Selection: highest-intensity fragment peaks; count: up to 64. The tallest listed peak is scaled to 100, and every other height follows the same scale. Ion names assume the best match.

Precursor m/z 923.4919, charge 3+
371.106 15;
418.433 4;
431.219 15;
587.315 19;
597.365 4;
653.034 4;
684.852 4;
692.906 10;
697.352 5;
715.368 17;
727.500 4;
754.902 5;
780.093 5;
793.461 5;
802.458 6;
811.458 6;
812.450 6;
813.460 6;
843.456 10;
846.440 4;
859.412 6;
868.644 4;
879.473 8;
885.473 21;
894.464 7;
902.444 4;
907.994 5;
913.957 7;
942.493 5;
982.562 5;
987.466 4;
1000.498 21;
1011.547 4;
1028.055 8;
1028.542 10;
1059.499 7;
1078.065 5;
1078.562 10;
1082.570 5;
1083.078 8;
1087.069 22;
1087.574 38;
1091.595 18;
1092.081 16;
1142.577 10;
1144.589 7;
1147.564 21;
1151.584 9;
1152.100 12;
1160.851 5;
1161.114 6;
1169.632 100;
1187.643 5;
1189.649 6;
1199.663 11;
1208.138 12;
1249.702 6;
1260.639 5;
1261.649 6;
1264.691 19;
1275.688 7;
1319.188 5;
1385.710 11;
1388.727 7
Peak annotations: 431.219 y4; 587.315 y5; 697.352 y6-H2O; 715.368 y6; 754.902 b16(2+); 802.458 b17-H2O(2+); 811.458 b17(2+); 812.450 b8; 885.473 y8; 913.957 y18-NH3(2+); 942.493 b19(2+); 982.562 b10; 1000.498 y9; 1082.570 b22-H2O(2+); 1083.078 b22-NH3(2+); 1091.595 b22(2+); 1147.564 y10; 1161.114 b23-NH3(2+); 1169.632 b23(2+); 1249.702 b13; 1260.639 y11; 1261.649 y11 isotope; 1388.727 y13
Ranked matches:
1) TGKPLSVELGPGIMGAIFDGIQRPLSD (0.90)
PTMs: none | Calculated monoisotopic mass: 2767.4579 Da | Backbone bonds with an ion: 11 of 26 | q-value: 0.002 | Species: Homo sapiens | Specificity: one end was not made by the enzyme | Order taken from the database: T1-E8, L9-G10, P11-I13, G15-A16, G20-I21, P24-D27

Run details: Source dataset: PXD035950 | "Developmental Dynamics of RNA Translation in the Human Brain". Species sampled: Homo sapiens. Sample details: material: cerebral cortex; time: adult. enzyme=trypsin. Spectra were recorded on LTQ Orbitrap Velos using CID fragmentation.